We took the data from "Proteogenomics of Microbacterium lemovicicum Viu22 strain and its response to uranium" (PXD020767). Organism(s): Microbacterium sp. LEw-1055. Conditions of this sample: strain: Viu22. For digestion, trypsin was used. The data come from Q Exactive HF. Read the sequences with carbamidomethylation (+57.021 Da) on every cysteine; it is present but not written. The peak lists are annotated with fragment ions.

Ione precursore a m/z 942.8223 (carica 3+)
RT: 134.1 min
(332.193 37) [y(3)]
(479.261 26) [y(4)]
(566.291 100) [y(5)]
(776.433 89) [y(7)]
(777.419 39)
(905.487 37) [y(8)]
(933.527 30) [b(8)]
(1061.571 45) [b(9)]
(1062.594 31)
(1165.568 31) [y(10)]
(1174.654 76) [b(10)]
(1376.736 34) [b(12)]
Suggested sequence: DVIQNHLLQLMALTAMEEPISFNAK
Match confidence: 90%
Mods: none
Chemical formula: C125H204N32O38S2
Calculated monoisotopic mass: 2825.4456 Da
Precursor mass error: -0.2 ppm
Share of listed intensity explained: 88%
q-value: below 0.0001
Neutral mass: 2825.445 Da
Residues whose order the peaks leave open: D1-L8, M11-A12, L13-A15, M16-E17, P19-I20, N23-K25